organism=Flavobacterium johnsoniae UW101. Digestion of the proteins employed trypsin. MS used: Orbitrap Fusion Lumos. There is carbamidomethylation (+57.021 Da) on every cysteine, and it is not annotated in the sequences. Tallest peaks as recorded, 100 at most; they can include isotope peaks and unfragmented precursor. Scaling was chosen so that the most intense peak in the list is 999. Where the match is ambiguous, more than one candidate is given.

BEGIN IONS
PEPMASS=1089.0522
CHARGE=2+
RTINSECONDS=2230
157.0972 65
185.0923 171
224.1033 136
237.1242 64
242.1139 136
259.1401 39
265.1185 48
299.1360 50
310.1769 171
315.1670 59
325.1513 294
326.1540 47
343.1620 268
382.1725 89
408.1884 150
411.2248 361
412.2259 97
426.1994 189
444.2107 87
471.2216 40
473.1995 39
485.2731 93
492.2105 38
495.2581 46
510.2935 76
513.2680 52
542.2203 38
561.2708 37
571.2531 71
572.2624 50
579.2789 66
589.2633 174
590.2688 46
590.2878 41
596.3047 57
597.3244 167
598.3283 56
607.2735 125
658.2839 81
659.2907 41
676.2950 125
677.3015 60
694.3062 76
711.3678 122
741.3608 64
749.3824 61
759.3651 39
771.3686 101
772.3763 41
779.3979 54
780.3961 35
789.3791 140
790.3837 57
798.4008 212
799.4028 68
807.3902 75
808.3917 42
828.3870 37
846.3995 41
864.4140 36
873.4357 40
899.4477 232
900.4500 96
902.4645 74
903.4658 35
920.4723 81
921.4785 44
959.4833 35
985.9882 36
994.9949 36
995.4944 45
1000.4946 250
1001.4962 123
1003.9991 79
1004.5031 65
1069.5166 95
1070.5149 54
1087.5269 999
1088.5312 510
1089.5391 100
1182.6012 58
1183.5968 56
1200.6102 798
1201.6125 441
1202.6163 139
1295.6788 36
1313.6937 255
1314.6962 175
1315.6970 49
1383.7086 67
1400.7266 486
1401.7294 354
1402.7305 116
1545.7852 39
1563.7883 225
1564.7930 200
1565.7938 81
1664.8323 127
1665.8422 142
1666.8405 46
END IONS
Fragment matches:
mz,ion
1200.6102,y11
1400.7266,y13
1201.6125,y11+i
411.2248,y3
1401.7294,y13+i
343.1620,internal PSGT
1313.6937,y12
1000.4946,y9
899.4477,y8
1563.7883,y14
798.4008,y7
1564.7930,y14+i
1314.6962,y12+i
310.1769,y2
185.0923,internal PS
597.3244,y5
1665.8422,y15+i
1202.6163,y11+2i
242.1139,internal PSG
224.1033,internal PSG-H2O
1664.8323,y15
607.2735,internal PSGTTY
1001.4962,y9+i
711.3678,y6
1402.7305,y13+2i
412.2259,y3+i
900.4500,y8+i
1069.5166,y10-H2O
485.2731,a6
444.2107,internal PSGTT
1565.7938,y14+2i
1003.9991,y19²⁺
510.2935,y4
799.4028,y7+i
1383.7086,y13-NH3
157.0972,internal PS-CO
1004.5031,y19²⁺+i
237.1242,internal TY-CO
1182.6012,y11-H2O
596.3047,b7-H2O
598.3283,y5+i
1183.5968,y11-H2O+i
1070.5149,y10-H2O+i
513.2680,b6
1315.6970,y12+2i
265.1185,internal TY
495.2581,b6-H2O
1666.8405,y15+2i
995.4944,y19-H2O²⁺+i
846.3995,b9-H2O
1545.7852,y14-H2O
759.3651,b8-H2O
994.9949,y19-H2O²⁺
1295.6788,y12-H2O
864.4140,b9
959.4833,b10-H2O
Best hit: GLPSGTTYSIISTTSNSVTYK (99%)
Precursor mass error: -0.0 ppm
Share of listed intensity explained: 63%
Backbone bonds with an ion: 14 of 20
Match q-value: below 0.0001
Protein: Uncharacterized protein (Fjoh_0817, A5FLR9)
Protein positions: 72-92
Species: Flavobacterium johnsoniae